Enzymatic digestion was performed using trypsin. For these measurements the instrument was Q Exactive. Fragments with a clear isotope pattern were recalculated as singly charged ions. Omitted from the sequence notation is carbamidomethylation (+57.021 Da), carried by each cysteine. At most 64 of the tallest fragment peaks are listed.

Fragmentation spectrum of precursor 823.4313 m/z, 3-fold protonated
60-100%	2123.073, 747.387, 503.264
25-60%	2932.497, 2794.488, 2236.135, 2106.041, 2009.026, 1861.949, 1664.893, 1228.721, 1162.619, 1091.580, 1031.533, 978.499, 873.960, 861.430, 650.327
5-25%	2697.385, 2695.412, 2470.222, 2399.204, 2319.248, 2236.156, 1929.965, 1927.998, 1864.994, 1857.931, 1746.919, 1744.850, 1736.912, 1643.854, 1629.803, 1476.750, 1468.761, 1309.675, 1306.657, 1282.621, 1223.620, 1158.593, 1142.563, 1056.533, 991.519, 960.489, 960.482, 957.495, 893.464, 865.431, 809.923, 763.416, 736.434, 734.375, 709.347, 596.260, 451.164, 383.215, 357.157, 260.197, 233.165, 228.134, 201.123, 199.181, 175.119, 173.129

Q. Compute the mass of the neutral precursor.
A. 2467.272 Da, found by subtracting 1.00728 from the m/z and multiplying the difference by 3.

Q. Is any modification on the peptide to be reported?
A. The answer is no.

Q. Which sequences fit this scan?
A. IGDHNLLSQIAFQGLNPFPMQK
Probability: 99%
Not ruled out: none in contention

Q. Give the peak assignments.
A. y4 (503.264) | y6 (747.387) | y7 (861.430) | y9 (1031.533) | y11 (1306.657) | y14++ (809.923) | b6 (650.327) | b7 (763.416) | b9 (978.499) | b10 (1091.580) | b11 (1162.619) | b12 (1309.675) | y8-NH3 (957.495) | y10-NH3 (1142.563) | b9-H2O (960.489) | b14-H2O (1476.750) | internal-PMQ (357.157)

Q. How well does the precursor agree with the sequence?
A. Calculated m/z: 823.4300; error: +1.6 ppm.

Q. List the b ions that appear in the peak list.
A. b6, b7, b9, b10, b11 and b12.

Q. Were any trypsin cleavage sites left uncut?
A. No site was missed.

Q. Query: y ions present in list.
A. y4, y6, y7, y9, y11 and y14.